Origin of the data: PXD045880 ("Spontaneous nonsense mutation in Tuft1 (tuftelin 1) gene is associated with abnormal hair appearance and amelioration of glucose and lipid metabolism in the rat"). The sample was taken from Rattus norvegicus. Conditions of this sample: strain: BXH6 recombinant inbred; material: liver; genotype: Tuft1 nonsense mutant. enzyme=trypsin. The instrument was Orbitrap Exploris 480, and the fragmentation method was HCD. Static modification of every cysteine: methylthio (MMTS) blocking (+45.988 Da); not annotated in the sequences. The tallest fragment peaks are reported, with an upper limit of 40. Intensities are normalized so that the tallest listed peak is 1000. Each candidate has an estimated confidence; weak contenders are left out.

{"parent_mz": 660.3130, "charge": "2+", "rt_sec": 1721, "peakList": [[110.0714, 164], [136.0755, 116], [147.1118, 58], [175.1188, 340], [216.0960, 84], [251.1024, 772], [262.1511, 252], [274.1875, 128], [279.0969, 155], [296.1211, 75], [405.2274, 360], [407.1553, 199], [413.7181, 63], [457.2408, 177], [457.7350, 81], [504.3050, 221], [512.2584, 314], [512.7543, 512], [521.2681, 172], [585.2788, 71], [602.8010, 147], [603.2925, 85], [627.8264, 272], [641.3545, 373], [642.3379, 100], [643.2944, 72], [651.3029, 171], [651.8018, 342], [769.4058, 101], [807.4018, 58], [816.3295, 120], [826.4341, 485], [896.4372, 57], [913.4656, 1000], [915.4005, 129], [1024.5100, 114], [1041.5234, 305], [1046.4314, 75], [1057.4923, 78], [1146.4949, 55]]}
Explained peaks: immonium H at 110.0714 | immonium Y at 136.0755 | y1 at 175.1188 | int QS at 216.0960 | a2 at 251.1024 | y2 at 274.1875 | b2 at 279.0969 | y3 at 405.2274 | b3 at 407.1553 | y7++ at 413.7181 | y8++ at 457.2408 | y9-H2O++ at 512.2584 | y9-NH3++ at 512.7543 | y9++ at 521.2681 | y10++ at 602.8010 | y5 at 641.3545 | precursor-H2O++ at 651.3029 | precursor-NH3++ at 651.8018 | y6 at 769.4058 | b7 at 816.3295 | y7 at 826.4341 | y8-NH3 at 896.4372 | y8 at 913.4656 | b8 at 915.4005 | y9-NH3 at 1024.5100 | y9 at 1041.5234 | b9 at 1046.4314
Assignment: DYQSGQHVMVR (0.99)
Modified residues: none
Share of listed intensity explained: 83%
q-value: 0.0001
Neutral mass: 1318.611 Da